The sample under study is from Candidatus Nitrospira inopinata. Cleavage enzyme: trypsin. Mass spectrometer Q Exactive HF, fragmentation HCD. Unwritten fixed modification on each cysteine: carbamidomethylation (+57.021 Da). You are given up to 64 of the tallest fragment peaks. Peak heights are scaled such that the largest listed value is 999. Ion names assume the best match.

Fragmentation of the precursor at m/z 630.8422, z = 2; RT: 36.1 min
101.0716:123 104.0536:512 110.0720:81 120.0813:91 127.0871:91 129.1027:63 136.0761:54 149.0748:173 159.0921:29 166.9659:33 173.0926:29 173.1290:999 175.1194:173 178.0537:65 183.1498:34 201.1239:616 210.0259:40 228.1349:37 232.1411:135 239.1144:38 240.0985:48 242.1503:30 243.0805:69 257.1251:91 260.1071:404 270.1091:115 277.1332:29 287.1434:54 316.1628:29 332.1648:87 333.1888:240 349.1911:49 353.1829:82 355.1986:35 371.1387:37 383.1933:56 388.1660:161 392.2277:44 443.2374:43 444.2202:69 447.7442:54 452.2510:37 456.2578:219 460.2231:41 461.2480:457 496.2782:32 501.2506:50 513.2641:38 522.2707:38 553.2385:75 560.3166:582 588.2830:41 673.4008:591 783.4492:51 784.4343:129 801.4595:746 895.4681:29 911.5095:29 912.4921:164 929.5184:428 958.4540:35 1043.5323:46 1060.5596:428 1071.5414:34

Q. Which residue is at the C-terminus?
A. Arginine, R.

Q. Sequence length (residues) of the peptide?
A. 11 residues in total.

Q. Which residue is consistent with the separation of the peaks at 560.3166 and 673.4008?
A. The step is 113.0842; leucine or isoleucine (L/I) has residue mass 113.0841 and matches it.

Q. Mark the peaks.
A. y1 +R = 175.1194, y2 +G = 232.1411, y3 +T = 333.1888, y4 +Q = 461.2480, y5 +V = 560.3166, y6 +L = 673.4008, y7 +Q = 801.4595, y8 +Q = 929.5184, y9 +M = 1060.5596, b2 +SI = 201.1239, b3 +M = 332.1648, b4 +Q = 460.2231, b5 +Q = 588.2830, y3-NH3 = 316.1628, y4-H2O = 443.2374, y4-NH3 = 444.2202, y7-H2O = 783.4492, y7-NH3 = 784.4343, y7-H2O(2+) = 392.2277, y8-H2O = 911.5095, y8-NH3 = 912.4921, y8-H2O(2+) = 456.2578, y9-NH3 = 1043.5323, y9-NH3(2+) = 522.2707, a2 = 173.1290, internal VQ = 228.1349, internal QL = 242.1503, internal QQ = 257.1251, internal MQ = 260.1071, internal MQQ = 388.1660, internal IMQQ = 501.2506, immonium Q = 101.0716, immonium M = 104.0536

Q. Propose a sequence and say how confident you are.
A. SIMQQLVQTGR 99%

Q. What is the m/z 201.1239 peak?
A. m/z 201.1239 is due to b2, that is, the first 2 residues (SI), charge 1+.

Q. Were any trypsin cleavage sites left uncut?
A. Zero missed sites.

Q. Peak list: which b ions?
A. b2, b3, b4 and b5.

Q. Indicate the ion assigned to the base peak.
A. It is a2 at m/z 173.1290: the first 2 residues (SI), charge 1+, minus CO.